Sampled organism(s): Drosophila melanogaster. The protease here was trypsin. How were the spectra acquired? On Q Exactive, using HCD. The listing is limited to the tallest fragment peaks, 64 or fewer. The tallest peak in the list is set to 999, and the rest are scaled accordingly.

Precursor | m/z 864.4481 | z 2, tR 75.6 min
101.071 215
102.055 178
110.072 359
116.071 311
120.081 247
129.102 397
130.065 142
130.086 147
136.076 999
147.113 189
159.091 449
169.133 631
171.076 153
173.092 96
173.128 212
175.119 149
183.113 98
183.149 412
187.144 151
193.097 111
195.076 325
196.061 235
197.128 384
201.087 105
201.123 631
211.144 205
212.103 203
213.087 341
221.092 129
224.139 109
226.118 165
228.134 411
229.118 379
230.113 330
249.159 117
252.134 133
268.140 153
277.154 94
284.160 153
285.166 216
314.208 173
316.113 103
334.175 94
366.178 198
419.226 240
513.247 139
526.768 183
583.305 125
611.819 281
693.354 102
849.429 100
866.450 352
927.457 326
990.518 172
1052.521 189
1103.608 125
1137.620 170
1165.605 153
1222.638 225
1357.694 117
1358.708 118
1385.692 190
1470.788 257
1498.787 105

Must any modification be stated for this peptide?
No reportable modification.

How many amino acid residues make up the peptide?
It has 15 residues.

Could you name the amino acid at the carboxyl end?
Proline (P).

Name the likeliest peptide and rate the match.
1. QRPGQGLEWIGYINP (confidence 99%)

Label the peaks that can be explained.
116.07 -> y1, 230.11 -> y2, 285.17 -> b2, 866.45 -> b8, 1052.52 -> b9, 526.77 -> b9(2+), 1165.61 -> b10, 583.31 -> b10(2+), 1222.64 -> b11, 611.82 -> b11(2+), 1385.69 -> b12, 693.35 -> b12(2+), 1498.79 -> b13, 212.10 -> y2-18, 213.09 -> y2-17, 268.14 -> b2-17, 849.43 -> b8-17, 101.07 -> a1, 1137.62 -> a10, 1357.69 -> a12, 1470.79 -> a13, 334.18 -> IGY internal, 102.06 -> immonium E, 136.08 -> immonium Y, 159.09 -> immonium W, 1358.71 -> a12+i

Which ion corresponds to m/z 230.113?
m/z 230.113, ion y2, the last 2 residues (NP), charge 1+.

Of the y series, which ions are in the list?
y1 and y2.

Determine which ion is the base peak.
m/z 136.076, ion immonium Y, the immonium ion of tyrosine.

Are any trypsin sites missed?
No site was missed.